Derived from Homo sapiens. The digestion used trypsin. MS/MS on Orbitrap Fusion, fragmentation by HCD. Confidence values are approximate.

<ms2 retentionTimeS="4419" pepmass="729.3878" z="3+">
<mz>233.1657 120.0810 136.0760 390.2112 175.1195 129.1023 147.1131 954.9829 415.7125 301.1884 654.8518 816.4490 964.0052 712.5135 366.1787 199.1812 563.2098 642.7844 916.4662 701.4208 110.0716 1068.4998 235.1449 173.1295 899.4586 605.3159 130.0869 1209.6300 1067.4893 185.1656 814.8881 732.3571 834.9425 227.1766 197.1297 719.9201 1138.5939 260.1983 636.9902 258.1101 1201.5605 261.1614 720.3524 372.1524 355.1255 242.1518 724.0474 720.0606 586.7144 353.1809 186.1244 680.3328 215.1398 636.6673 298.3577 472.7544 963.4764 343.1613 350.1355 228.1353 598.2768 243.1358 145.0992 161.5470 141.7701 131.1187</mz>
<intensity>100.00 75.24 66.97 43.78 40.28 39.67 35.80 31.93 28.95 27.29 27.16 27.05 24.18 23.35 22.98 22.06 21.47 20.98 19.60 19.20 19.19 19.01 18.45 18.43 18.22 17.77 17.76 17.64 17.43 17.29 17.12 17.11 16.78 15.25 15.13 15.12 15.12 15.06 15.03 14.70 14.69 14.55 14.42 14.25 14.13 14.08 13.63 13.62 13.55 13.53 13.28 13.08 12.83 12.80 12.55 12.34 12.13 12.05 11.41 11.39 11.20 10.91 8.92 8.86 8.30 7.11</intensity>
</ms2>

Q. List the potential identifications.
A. FIQENVFVAANHN(deam)GSPLSIK [confident]

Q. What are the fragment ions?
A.
mz,ion
233.1657,a2
120.0810,F immonium
129.1023,y1-H2O
147.1131,y1
654.8518,y13++
816.4490,y8
701.4208,y7
110.0716,H immonium
899.4586,y17++
605.3159,y12++
130.0869,y1-NH3
1209.6300,y12
834.9425,y16++
1138.5939,y11
260.1983,y2
261.1614,b2
372.1524,internal-QEN
242.1518,internal-VAA
343.1613,internal-ENV

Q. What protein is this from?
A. Uridine 5'-monophosphate synthase (UMPS, P11172), residues 200 to 219.

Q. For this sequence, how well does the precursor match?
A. The calculated m/z comes out at 729.3795, for an error of +11.3 ppm.

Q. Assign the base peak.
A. m/z 233.1657 is identified as a2, representing the first 2 residues (FI), charge 1+, minus CO.

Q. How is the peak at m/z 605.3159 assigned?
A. m/z 605.3159, ion y12++, the last 12 residues (AANHNGSPLSIK), charge 2+.